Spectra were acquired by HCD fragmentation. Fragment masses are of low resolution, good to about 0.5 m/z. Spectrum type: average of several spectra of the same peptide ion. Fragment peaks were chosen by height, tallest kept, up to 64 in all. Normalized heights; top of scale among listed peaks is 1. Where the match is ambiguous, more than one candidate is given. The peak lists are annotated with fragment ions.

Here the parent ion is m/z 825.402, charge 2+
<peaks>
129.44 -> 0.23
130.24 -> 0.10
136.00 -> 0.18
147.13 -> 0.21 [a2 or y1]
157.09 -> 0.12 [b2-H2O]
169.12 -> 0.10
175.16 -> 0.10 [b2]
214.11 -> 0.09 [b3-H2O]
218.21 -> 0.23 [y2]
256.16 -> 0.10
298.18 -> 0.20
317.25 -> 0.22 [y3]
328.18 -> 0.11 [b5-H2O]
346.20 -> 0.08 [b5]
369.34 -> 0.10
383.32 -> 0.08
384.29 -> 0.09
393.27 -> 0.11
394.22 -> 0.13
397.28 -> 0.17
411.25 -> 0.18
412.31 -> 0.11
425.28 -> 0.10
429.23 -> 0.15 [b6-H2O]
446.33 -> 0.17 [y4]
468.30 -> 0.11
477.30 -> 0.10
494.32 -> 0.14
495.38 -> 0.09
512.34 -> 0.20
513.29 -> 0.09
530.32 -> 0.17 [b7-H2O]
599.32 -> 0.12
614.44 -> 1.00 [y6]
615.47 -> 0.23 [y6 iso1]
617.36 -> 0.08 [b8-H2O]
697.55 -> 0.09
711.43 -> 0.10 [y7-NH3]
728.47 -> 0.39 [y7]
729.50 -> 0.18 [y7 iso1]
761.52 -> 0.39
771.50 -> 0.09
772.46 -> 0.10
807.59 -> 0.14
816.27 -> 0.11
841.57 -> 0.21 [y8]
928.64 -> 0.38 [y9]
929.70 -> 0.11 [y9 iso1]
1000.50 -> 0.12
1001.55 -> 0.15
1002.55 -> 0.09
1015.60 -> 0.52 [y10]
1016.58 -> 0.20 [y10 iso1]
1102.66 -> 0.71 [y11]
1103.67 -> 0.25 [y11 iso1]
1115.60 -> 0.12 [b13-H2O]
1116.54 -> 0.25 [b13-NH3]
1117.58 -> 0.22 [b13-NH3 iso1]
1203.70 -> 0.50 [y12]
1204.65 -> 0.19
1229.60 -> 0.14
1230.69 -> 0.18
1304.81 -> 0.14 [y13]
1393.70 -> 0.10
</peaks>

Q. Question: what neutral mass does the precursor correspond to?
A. That works out to 1648.789 Da: (m/z − 1.00728) × 2.

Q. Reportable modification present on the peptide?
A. None.

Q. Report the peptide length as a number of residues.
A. Residue count: 18.

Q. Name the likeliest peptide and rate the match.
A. SSGGGTTSSSLNPAEVAK 0.99

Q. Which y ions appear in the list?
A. y2, y3, y4, y6, y7, y8, y9, y10, y11, y12 and y13.